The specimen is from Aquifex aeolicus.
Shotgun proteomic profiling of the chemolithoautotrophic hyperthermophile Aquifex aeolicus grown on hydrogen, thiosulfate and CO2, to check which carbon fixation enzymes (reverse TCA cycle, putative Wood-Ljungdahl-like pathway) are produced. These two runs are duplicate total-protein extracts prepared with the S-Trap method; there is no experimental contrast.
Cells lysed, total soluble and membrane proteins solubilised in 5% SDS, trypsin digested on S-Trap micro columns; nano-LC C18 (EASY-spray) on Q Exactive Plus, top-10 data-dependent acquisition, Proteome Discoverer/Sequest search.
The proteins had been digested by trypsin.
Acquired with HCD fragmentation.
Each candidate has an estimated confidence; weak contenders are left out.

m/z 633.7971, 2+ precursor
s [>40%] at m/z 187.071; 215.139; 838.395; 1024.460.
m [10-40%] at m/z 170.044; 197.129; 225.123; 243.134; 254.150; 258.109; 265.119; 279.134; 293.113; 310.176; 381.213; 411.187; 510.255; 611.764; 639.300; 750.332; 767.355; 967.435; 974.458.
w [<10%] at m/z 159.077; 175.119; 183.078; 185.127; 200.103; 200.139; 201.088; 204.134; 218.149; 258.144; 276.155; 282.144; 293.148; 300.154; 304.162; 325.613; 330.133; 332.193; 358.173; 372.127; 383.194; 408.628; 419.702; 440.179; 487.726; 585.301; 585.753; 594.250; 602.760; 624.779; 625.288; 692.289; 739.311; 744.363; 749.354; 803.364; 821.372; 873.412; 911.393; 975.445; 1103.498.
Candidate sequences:
1. ELGEAQEEAYK | 99%
Modified residues: none | Precursor mass error: +1.6 ppm | Share of listed intensity explained: 67% | Precursor neutral mass: 1265.580 Da | Order not fixed by the main ion series: E1-L2, Y10-K11
Interpreted peaks: 159.077 -> internal GE-CO | 183.078 -> internal EA-H2O | 187.071 -> internal GE | 200.103 -> internal AQ | 201.088 -> internal EA | 215.139 -> a2 | 225.123 -> b2-H2O | 243.134 -> b2 | 258.109 -> internal QE | 282.144 -> b3-H2O | 293.148 -> y2-NH3 | 300.154 -> b3 | 310.176 -> y2 | 381.213 -> y3 | 411.187 -> b4-H2O | 419.702 -> y7²⁺ | 510.255 -> y4 | 625.288 -> precursor-NH3²⁺ | 639.300 -> y5 | 749.354 -> y6-H2O | 750.332 -> y6-NH3 | 767.355 -> y6 | 821.372 -> y7-NH3 | 838.395 -> y7 | 967.435 -> y8 | 1024.460 -> y9